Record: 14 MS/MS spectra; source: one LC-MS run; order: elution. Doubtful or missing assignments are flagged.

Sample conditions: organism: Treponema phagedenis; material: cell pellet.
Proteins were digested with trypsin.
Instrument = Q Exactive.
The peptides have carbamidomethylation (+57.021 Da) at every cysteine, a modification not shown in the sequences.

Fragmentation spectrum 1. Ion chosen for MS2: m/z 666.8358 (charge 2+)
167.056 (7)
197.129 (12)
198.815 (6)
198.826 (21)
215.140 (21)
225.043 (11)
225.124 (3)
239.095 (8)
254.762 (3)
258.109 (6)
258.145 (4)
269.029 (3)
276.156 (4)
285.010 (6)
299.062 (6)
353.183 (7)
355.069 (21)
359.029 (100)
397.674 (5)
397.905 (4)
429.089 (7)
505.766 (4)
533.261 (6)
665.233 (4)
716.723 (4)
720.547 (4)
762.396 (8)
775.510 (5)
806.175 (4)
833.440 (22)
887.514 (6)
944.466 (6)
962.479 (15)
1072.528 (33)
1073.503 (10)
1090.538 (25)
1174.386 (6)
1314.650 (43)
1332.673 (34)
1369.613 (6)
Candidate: EIQEATKQEEK
Conf.: secure, 99%
Also possible: n/a
Protein match: Nucleic acid-binding protein (FUT82_13300, A0A0B7GRU6)
Residues whose order the peaks leave open: E1-I2, T6-K7, Q8-E9, E10-K11
Ions assigned: precursor+ (1332.673), y9-H2O+ (1072.528), y9+ (1090.538), y7+ (833.440), a2+ (215.140), y8+ (962.479), y9-NH3+ (1073.503), y6+ (762.396), b3-H2O+ (353.183), y4+ (533.261), y8-H2O+ (944.466), y2+ (276.156), y2-H2O+ (258.145), b2-H2O+ (225.124)

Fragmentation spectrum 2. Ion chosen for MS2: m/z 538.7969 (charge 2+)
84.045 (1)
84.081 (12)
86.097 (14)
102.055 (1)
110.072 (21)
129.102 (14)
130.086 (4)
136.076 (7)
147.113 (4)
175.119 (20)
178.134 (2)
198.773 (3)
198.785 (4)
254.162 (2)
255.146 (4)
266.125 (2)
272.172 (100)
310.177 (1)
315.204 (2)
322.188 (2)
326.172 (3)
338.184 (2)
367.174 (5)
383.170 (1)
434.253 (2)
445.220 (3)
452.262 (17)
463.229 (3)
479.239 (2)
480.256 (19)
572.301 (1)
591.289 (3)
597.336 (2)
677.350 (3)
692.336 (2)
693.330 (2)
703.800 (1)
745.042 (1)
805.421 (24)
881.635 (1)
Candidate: ITGAHPLDPR
Conf.: probable, 90%
Also possible: n/a
Protein match: Flagellar hook-associated protein 1 (flgK, A0A0B7GSY7)
Residues whose order the peaks leave open: I1-H5, P6-D8
Ions assigned: y2+ (272.172), b8+ (805.421), immonium H (110.072), y1+ (175.119), b5+ (480.256), a5+ (452.262), immonium L/I (86.097), TGAH internal (367.174), y2-NH3+ (255.146), PLD internal (326.172), HPLD internal (463.229), y5+ (597.336), GAH internal (266.125), y2-H2O+ (254.162)

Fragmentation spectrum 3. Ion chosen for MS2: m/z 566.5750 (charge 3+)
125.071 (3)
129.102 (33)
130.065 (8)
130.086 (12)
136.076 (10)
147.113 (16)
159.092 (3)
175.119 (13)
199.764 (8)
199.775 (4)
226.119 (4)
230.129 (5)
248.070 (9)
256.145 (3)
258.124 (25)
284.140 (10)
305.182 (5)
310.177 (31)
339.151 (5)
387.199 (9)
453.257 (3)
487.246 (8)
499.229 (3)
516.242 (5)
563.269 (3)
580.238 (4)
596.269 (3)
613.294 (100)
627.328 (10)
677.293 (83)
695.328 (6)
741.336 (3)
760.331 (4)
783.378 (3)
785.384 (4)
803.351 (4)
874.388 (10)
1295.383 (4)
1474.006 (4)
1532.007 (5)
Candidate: SCKPWSGAM[Oxidation]PEM[Oxidation]ER
Conf.: probable, 90%
Also possible: n/a
Protein match: 2-hydroxyacyl-CoA dehydratase subunit D (fldB, A0A0B7GS50)
Residues whose order the peaks leave open: S1-C2, K3-G7, E11-E13
Ions assigned: y5-CH4SO+ (613.294), y5+ (677.293), y1+ (175.119), b8+ (874.388), y3-CH4SO+ (387.199), b2+ (248.070), y4-CH4SO+ (516.242), y5++ (339.151), y4+ (580.238), y6-CH4SO+ (760.331), b7+ (803.351), PWSGA internal (499.229), immonium W (159.092)

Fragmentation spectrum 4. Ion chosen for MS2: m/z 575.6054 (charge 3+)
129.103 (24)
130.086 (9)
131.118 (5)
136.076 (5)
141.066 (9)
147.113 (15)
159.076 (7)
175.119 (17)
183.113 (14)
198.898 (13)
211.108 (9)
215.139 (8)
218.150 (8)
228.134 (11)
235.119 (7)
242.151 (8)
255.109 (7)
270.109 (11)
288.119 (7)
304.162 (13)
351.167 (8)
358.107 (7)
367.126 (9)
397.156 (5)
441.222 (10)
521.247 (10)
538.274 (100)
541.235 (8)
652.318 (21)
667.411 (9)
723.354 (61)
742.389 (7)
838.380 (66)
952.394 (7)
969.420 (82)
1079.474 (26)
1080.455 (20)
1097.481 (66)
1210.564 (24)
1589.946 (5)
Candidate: LNGTEIQMDANPHER
Conf.: secure, 99%
Also possible: n/a
Residues whose order the peaks leave open: L1-N2, G3-E5
Ions assigned: y4+ (538.274), y8+ (969.420), y7+ (838.380), y9+ (1097.481), y6+ (723.354), y9-H2O+ (1079.474), y10+ (1210.564), y5+ (652.318), y9-NH3+ (1080.455), y1+ (175.119), y2+ (304.162), GTE-H2O internal (270.109), b2+ (228.134), y3+ (441.222), y4-NH3+ (521.247), GT-H2O internal (141.066), b2-NH3+ (211.108), IQ internal (242.151), GT internal (159.076), PH internal (235.119), GTE internal (288.119), y8-NH3+ (952.394)

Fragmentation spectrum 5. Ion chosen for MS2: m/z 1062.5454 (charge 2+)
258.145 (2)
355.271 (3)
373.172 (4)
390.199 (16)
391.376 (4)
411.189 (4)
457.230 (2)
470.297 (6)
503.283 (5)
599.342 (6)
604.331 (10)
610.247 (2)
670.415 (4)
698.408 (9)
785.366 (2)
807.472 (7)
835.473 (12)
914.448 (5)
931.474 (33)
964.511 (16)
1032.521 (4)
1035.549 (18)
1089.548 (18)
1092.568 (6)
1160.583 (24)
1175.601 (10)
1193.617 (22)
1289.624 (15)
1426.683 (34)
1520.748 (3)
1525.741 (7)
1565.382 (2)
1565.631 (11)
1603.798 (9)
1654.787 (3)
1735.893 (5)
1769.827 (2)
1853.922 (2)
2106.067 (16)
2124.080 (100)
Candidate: KLIDEVHEAGTPTETLNEK
Conf.: secure, 99%
Also possible: n/a
Residues whose order the peaks leave open: K1-I3, P12-E14, N17-K19
Ions assigned: precursor+ (2124.080), y13+ (1426.683), y8+ (931.474), y11+ (1160.583), b11+ (1193.617), y10+ (1089.548), b9+ (1035.549), y3+ (390.199), b8+ (964.511), y12+ (1289.624), b7+ (835.473), y5+ (604.331), b11-H2O+ (1175.601), b6+ (698.408), b15-H2O+ (1603.798), y14+ (1525.741), a7+ (807.472), b4+ (470.297), b5+ (599.342), b10+ (1092.568), y4+ (503.283), y8-NH3+ (914.448), a6+ (670.415), y9+ (1032.521), y3-NH3+ (373.172), b3+ (355.271), y15+ (1654.787), b14+ (1520.748), y2-H2O+ (258.145), y16+ (1769.827), IDEV internal (457.230)

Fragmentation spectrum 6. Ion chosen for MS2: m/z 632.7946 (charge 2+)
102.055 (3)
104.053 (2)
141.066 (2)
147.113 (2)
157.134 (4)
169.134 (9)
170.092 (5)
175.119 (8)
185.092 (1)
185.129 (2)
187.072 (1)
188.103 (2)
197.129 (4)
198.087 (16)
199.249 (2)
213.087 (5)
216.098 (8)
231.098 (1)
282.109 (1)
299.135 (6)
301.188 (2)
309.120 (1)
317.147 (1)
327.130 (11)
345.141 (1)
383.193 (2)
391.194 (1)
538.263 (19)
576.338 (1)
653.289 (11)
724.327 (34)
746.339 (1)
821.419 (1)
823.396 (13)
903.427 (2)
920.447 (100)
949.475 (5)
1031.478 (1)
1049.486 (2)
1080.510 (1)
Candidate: GGTEPVADFTDR
Conf.: secure, 99%
Also possible: n/a
Residues whose order the peaks leave open: G1-T3, T10-D11
Ions assigned: y8+ (920.447), y6+ (724.327), y4+ (538.263), b3-H2O+ (198.087), y7+ (823.396), b4-H2O+ (327.130), y5+ (653.289), PV-CO internal (169.134), y1+ (175.119), b3+ (216.098), TE-H2O internal (213.087), PV internal (197.129), immonium E (102.055), y8-NH3+ (903.427), y9+ (1049.486), a3+ (188.103), PVAD internal (383.193), TE internal (231.098), a4+ (317.147), y3+ (391.194), b4+ (345.141), AD internal (187.072), y9-H2O+ (1031.478)

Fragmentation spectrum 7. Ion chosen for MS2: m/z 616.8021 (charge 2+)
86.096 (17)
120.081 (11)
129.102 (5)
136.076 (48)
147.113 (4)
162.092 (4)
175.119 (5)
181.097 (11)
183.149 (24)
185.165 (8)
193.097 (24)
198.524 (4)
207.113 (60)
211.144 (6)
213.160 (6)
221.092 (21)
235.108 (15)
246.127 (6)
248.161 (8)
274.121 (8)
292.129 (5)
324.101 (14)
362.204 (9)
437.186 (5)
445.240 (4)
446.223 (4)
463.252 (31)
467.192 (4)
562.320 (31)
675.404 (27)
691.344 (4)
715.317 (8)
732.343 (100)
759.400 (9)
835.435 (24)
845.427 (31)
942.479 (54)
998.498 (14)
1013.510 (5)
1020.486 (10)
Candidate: SFYCIVTNTK
Conf.: secure, 99%
Also possible: n/a
Residues whose order the peaks leave open: S1-F2
Ions assigned: a2+ (207.113), immonium Y (136.076), y4+ (463.252), y5+ (562.320), y6+ (675.404), y7+ (835.435), immonium L/I (86.096), b2+ (235.108), YC internal (324.101), y8+ (998.498), immonium F (120.081), y3+ (362.204), y2+ (248.161), CI internal (274.121), IV-CO internal (185.165), CI-CO internal (246.127), IV internal (213.160), y1-H2O+ (129.102), YCI internal (437.186), y1+ (147.113), y4-NH3+ (446.223), y4-H2O+ (445.240)

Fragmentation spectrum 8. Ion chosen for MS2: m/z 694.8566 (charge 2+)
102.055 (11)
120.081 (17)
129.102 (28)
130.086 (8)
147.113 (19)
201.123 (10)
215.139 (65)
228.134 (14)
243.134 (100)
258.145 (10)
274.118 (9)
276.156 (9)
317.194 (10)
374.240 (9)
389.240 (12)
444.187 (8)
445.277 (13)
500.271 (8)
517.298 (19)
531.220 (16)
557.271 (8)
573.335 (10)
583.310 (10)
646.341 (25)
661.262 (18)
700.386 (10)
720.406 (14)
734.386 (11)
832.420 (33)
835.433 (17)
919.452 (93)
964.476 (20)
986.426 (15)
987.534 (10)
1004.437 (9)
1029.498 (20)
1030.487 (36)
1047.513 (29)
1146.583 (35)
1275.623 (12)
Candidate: IEVQSWEQIEK
Conf.: secure, 99%
Also possible: n/a
Protein match: Uncharacterized protein (FUT82_15895, A0A0B7H2Z3)
Residues whose order the peaks leave open: none
Ions assigned: b2+ (243.134), y7+ (919.452), a2+ (215.139), y8-NH3+ (1030.487), y9+ (1146.583), y6+ (832.420), y8+ (1047.513), y1-H2O+ (129.102), y5+ (646.341), y8-H2O+ (1029.498), y1+ (147.113), y4+ (517.298), QSWE internal (531.220), VQ internal (228.134), y10+ (1275.623), y3+ (389.240), immonium E (102.055), y2-H2O+ (258.145), y2+ (276.156), SW internal (274.118), y4-NH3+ (500.271), WEQI internal (557.271), y1-NH3+ (130.086), WEQ internal (444.187)
Likely interfering peptide: ETIKECQDLEDFQANLK, 3+, precursor 694.33. Ions: y3+ (374.240), y4+ (445.277), y5+ (573.335), y6+ (720.406), y7+ (835.433), y8+ (964.476), b8+ (1004.437)

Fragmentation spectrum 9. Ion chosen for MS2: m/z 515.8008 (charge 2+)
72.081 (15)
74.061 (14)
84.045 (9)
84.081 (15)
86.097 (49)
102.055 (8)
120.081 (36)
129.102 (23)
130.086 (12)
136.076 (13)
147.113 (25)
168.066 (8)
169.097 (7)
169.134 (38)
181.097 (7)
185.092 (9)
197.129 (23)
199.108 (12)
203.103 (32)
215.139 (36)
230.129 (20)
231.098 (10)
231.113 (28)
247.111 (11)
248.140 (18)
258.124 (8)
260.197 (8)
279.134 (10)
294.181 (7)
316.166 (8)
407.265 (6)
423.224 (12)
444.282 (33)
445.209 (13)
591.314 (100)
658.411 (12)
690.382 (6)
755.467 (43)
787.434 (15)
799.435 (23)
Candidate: QFPTLPTVK
Conf.: secure, 99%
Also possible: n/a
Protein match: Branched-chain amino acid ABC transporter permease (livH, A0A0B7GZ40)
Residues whose order the peaks leave open: Q1-F2, T4-L5, P6-V8
Ions assigned: immonium L/I (86.097), y7+ (755.467), immonium F (120.081), y4+ (444.282), y1+ (147.113), y1-H2O+ (129.102), a2+ (248.140), immonium V (72.081), immonium K-NH3 (84.081), immonium T (74.061), y1-NH3+ (130.086), y6+ (658.411), immonium Q-NH3 (84.045), b2-H2O+ (258.124)
Likely interfering peptide: ELPVPAFEK, 2+, precursor 515.29. Ions: y3+ (423.224), y5+ (591.314), y6+ (690.382), y7+ (787.434)

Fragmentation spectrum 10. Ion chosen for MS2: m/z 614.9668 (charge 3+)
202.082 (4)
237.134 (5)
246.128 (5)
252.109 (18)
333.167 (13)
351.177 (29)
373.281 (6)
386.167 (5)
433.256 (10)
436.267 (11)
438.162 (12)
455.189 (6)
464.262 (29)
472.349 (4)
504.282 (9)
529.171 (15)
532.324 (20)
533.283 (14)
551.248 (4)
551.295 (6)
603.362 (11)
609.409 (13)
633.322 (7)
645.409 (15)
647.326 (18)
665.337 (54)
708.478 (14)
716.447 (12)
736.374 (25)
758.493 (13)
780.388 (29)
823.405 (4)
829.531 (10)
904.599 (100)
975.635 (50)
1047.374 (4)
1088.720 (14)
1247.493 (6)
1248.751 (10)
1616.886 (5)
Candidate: NSEEKFNTIFELSER
Conf.: probable, 90%
Also possible: n/a
Protein match: HAMP domain protein (FUT82_15915, A0A0B7H273)
Residues whose order the peaks leave open: N1-S2, E3-I9, L12-R15
Ions assigned: y6+ (780.388), y4+ (504.282), y5+ (633.322), b2+ (202.082)

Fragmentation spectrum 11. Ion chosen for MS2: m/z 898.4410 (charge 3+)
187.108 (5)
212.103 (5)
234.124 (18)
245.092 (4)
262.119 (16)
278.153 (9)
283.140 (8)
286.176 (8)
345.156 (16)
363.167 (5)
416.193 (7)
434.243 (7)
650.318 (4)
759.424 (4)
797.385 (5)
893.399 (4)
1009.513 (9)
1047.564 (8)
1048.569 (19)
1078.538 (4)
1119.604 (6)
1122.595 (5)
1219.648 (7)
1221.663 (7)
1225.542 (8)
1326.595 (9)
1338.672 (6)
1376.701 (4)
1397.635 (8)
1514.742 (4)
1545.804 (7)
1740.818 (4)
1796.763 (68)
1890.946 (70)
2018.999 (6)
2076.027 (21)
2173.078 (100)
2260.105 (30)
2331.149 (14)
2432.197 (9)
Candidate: NFTASPGGAPGVEERPMVVFSEGVMK
Conf.: probable, 90%
Also possible: n/a
Protein match: D-stereospecific phenylhydantoinase (hyuA, A0A0B7GRA5)
Residues whose order the peaks leave open: N1-F2, A4-S5, G8-A9, P10-V19, S21-E22, G23-V24, M25-K26
Ions assigned: y21+ (2173.078), y17+ (1890.946), y20+ (2076.027), a2+ (234.124), b3-H2O+ (345.156), b2+ (262.119), y23+ (2331.149), y24+ (2432.197), y2+ (278.153), PGGA internal (283.140), b4-H2O+ (416.193), y4+ (434.243), y19+ (2018.999), PGG internal (212.103), b3+ (363.167), y7+ (797.385), y6+ (650.318), b2-NH3+ (245.092), y21-NH3++ (1078.538)

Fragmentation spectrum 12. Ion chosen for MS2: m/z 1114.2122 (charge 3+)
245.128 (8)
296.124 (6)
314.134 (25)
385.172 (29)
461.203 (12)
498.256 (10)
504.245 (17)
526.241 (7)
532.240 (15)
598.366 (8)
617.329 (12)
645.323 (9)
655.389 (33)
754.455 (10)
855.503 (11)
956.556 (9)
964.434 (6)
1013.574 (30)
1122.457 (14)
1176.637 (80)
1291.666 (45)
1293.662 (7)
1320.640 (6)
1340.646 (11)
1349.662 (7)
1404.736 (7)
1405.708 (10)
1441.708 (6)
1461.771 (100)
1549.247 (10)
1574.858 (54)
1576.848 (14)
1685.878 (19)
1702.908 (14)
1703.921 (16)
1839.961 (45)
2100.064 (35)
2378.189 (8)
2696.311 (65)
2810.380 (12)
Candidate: FPTDAIGFDYNPYHQIGIDYGTTVGPVNLR
Conf.: secure, 99%
Also possible: n/a
Residues whose order the peaks leave open: F1-P2, T3-D4, G7-D9, Y10-Y13, P26-R30
Ions assigned: y14+ (1461.771), y11+ (1176.637), y24+ (2696.311), y15+ (1574.858), y12+ (1291.666), y17+ (1839.961), y6+ (655.389), y10+ (1013.574), PTDA internal (385.172), PTD internal (314.134), y16-NH3+ (1685.878), a5+ (504.245), y16+ isotope (1703.921), b5+ (532.240), y16+ (1702.908), a6+ (617.329), b4+ (461.203), y8+ (855.503), PTDAI internal (498.256), y7+ (754.455), b6+ (645.323), y9+ (956.556), y5+ (598.366), b2+ (245.128), PYHQ internal (526.241), y13+ (1404.736), PTD-H2O internal (296.124), b9+ (964.434)

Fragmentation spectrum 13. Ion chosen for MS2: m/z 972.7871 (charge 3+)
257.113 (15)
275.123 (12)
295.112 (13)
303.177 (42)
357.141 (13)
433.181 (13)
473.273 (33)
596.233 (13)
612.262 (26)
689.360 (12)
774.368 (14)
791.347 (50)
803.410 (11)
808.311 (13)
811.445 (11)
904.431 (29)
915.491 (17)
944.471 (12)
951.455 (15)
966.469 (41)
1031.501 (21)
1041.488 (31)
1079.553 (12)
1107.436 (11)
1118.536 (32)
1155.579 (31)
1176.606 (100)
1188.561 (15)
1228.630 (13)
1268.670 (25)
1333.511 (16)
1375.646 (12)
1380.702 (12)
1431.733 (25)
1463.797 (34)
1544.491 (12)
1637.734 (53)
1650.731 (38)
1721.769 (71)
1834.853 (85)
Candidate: NLGFNTAAVLYDPGSDYSSGLYESFTK
Conf.: uncertain, 60%
Also possible: n/a
Ions assigned: y15+ (1637.734), y10+ (1118.536), y9+ (1031.501), y6+ (774.368), y8+ (944.471)

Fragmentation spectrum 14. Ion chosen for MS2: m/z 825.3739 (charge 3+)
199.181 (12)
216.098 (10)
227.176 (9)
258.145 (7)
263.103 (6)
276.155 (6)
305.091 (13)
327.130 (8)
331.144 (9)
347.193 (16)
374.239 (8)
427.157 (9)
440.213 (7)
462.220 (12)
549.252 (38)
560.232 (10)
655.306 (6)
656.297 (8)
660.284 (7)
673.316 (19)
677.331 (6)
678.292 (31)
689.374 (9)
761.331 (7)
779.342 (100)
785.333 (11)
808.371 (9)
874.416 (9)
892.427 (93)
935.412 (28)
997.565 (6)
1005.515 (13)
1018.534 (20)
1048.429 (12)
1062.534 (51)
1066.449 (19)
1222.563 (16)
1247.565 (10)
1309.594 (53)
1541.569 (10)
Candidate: TNSEQLFDMVSCGLLTESDAEK
Conf.: secure, 99%
Also possible: n/a
Protein match: Adenosine deaminase (FUT82_15755, A0A0B7GX90)
Residues whose order the peaks leave open: T1-N2, S3-Q5, F7-D8, E21-K22
Ions assigned: y7+ (779.342), y8+ (892.427), y12+ (1309.594), y10+ (1062.534), y5+ (549.252), y6+ (678.292), b8+ (935.412), b6+ (673.316), b9+ (1066.449), y3+ (347.193), y11+ (1222.563), SCG internal (305.091), y9+ (1005.515), LL-CO internal (199.181), y4+ (462.220), b2+ (216.098), b5+ (560.232), LL internal (227.176), CGL internal (331.144), y8-H2O+ (874.416), y7-H2O+ (761.331), y2-H2O+ (258.145), y6-H2O+ (660.284), y12++ (655.306), y2+ (276.155), FD internal (263.103)